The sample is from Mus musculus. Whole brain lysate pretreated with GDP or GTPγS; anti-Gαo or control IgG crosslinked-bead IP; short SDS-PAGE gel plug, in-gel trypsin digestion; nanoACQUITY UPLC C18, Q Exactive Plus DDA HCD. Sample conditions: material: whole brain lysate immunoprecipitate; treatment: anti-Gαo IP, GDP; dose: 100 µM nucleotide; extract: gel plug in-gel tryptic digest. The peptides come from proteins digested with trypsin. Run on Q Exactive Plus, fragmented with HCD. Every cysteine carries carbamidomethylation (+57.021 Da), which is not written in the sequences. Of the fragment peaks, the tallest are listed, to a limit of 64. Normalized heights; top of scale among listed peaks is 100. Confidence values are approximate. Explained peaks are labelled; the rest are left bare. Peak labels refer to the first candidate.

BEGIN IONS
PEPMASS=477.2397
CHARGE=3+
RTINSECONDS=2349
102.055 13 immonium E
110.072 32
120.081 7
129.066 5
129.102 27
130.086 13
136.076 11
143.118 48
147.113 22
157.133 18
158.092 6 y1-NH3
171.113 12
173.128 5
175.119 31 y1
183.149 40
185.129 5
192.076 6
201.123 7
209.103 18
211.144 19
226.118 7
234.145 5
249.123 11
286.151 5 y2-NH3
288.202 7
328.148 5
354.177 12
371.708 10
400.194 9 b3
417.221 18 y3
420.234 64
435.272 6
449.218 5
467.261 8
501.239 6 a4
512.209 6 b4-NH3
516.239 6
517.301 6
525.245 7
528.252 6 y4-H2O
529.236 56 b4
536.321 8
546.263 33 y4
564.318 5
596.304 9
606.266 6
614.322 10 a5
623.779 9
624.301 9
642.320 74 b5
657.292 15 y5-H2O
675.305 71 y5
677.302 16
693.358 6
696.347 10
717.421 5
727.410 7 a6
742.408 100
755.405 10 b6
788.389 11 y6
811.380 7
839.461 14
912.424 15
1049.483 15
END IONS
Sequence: QRDELIEENQR
Probability: 99%
Mods: none | Chemical formula: C57H96N20O23 | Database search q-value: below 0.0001 | From protein: Leucine-rich repeat flightless-interacting protein 2 (Lrrfip2, A0A668KLE1) | Organism: Mus musculus | Observed mass: 1428.697 Da
Likely co-fragmented peptide: LPPQQIEK, charge 2, m/z 476.78; its peaks: 147.113 is y1; 211.144 is b2; 517.301 is y4; 564.318 is b5; 742.408 is y6; 839.461 is y7